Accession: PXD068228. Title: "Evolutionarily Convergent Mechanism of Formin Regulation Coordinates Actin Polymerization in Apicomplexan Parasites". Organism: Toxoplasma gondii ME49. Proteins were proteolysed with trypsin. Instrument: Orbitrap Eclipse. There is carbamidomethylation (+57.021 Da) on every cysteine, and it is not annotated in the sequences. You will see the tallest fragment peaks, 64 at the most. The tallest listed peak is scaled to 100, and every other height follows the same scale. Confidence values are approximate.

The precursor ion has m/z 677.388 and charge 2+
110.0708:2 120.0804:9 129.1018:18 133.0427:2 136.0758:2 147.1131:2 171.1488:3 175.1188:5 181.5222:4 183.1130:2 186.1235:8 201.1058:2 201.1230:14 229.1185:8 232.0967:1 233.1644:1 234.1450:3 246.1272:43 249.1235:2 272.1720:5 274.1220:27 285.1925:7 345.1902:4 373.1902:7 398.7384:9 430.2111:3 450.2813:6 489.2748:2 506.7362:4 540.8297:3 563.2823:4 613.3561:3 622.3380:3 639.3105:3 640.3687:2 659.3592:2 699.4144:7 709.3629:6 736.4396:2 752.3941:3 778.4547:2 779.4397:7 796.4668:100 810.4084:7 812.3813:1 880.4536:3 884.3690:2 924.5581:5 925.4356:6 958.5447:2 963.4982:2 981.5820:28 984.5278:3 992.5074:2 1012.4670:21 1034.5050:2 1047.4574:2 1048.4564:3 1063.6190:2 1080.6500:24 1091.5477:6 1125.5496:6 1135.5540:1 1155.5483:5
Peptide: CIVGKPPLSLNR
How sure: very high, 99%
Other contenders: none close
Chemical formula: C59H104N18O16S; Monoisotopic mass: 1352.7598 Da; Explained intensity: 64%; Backbone bonds with an ion: 7 of 11; Source protein: SAG-related sequence SRS44 (SRS44, S8EZL1); Location: 1915-1926; Order not shown by the fragments: C1-I2, P7-L8, S9-N11
Fragment ions:
* 175.1188 = y_1
* 489.2748 = y_4
* 699.4144 = y_6
* 796.4668 = y_7
* 398.7384 = y_7^2
* 924.5581 = y_8
* 981.5820 = y_9
* 1080.6500 = y_10
* 540.8297 = y_10^2
* 274.1220 = b_2
* 373.1902 = b_3
* 430.2111 = b_4
* 778.4547 = y_7-18
* 779.4397 = y_7-17
* 1063.6190 = y_10-17
* 133.0427 = a_1
* 246.1272 = a_2
* 183.1130 = internal-LS-18
* 186.1235 = internal-GK
* 201.1230 = internal-LS
* 285.1925 = internal-VGK